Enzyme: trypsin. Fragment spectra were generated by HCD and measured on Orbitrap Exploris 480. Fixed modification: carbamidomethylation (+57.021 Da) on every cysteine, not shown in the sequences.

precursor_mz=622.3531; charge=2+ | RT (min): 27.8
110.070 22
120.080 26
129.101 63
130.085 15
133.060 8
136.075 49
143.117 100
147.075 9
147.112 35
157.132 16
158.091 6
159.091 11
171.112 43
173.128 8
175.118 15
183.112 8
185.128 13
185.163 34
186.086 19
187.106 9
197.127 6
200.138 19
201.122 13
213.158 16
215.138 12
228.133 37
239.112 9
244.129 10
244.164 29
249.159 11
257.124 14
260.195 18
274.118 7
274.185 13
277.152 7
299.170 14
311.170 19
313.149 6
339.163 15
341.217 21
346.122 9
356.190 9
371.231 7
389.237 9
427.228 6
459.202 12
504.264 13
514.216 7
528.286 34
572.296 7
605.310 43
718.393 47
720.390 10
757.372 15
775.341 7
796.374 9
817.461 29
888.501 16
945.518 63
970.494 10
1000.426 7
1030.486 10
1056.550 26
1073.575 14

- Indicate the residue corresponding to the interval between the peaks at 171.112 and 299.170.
  Measured gap 128.058 versus residue mass 128.059: a match to glutamine (Q).

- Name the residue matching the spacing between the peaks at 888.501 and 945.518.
  The gap equals 57.017 and corresponds to glycine (G), which has a residue mass of 57.021.

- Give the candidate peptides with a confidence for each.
  AVQGAVLTDEIK (0.90)

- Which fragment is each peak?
  129.101 is y1-H2O; 130.085 is y1-NH3; 143.117 is a2; 147.112 is y1; 158.091 is internal QG-CO; 171.112 is b2; 185.163 is internal VL-CO; 186.086 is internal QG; 197.127 is internal LT-H2O; 200.138 is internal VQ-CO; 213.158 is internal VL; 215.138 is internal LT; 228.133 is internal VQ; 257.124 is internal QGA; 260.195 is y2; 299.170 is b3; 339.163 is b4-NH3; 341.217 is internal GAVL; 346.122 is internal TDE; 356.190 is b4; 389.237 is y3; 427.228 is b5; 459.202 is internal LTDE; 504.264 is y4; 528.286 is y10-H2O++; 605.310 is y5; 718.393 is y6; 817.461 is y7; 888.501 is y8; 945.518 is y9; 1056.550 is y10-NH3; 1073.575 is y10

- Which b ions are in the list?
  b2, b3, b4 and b5.

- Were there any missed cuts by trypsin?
  No missed cleavages.